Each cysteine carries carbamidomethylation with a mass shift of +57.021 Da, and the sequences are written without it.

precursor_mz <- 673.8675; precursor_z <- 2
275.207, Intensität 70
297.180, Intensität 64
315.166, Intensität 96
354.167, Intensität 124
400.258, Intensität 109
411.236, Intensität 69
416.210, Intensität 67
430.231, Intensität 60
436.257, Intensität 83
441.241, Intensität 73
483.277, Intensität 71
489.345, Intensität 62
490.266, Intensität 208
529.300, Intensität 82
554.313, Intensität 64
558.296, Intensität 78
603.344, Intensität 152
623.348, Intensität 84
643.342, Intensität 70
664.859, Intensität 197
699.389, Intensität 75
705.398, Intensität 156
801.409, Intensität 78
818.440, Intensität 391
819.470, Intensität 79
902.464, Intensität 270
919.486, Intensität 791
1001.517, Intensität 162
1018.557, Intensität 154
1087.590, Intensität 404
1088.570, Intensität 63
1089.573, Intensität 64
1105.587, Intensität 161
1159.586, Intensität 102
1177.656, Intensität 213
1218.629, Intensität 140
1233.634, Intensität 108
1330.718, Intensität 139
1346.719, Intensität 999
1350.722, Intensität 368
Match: IGASVTNTLTNQK, confident
Molecular formula: C56H99N17O21
Monoisotopic mass: 1345.7201 Da
Matched intensity: 53%
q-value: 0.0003
Species: Flavobacterium johnsoniae
Precursor neutral mass: 1345.720 Da
Peak annotations:
mz,ion
315.166,int(VTN)
430.231,int(TNTL)
490.266,y4+
529.300,b6+
603.344,y5+
643.342,b7+
664.859,p-H2O++
801.409,y7-NH3+
818.440,y7+
902.464,y8-NH3+
919.486,y8+
1001.517,y9-NH3+
1018.557,y9+
1087.590,y10-H2O+
1088.570,y10-NH3+
1089.573,y10-NH3+ isotope
1105.587,y10+
1159.586,y11-NH3+
1233.634,y12+

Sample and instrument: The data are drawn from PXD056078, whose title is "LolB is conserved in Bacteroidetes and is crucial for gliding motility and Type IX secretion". The sample is from Flavobacterium johnsoniae. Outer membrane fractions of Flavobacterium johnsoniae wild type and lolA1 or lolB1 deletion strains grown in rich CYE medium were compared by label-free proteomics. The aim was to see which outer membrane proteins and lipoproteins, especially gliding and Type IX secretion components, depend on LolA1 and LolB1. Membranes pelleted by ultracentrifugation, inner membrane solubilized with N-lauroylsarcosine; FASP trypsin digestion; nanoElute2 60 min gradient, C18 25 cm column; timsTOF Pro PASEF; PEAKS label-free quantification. Protein digestion was performed with trypsin. Spectra from timsTOF Pro.